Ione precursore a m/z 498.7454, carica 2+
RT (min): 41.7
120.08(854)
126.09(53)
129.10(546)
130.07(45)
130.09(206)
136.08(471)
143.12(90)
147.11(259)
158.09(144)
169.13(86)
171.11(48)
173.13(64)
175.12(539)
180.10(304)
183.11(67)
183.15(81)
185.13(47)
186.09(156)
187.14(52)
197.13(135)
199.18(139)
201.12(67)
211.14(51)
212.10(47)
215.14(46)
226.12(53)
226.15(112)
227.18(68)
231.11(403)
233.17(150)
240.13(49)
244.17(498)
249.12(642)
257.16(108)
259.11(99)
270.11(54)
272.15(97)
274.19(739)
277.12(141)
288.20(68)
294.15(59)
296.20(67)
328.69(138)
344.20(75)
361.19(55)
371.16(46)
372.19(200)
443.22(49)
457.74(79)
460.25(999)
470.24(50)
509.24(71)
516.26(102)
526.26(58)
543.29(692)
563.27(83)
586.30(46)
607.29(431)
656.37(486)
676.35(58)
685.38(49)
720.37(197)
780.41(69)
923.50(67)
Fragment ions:
| m/z | ion |
|---|---|
| 175.12 | y1 +R |
| 274.19 | y2 +V |
| 460.25 | y4 +GE |
| 607.29 | y5 +M[+15.9949] |
| 720.37 | y6 +L |
| 277.12 | b2 +EF |
| 158.09 | y1-17 |
| 257.16 | y2-17 |
| 443.22 | y4-17 |
| 543.29 | y5-64 |
| 656.37 | y6-64 |
| 259.11 | b2-18 |
| 372.19 | b3-18 |
| 249.12 | a2 |
| 120.08 | imm. F |
Candidate: EFLM[+15.9949]GEVR
Estimated probability: 99%
Other candidates: -
Elemental formula: C43H69N11O14S; Mass error: +1.6 ppm; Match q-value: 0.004

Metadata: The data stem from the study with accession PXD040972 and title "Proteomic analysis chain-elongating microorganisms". Proteins were subjected to digestion with trypsin. Note that the data were acquired on Q Exactive with HCD fragmentation.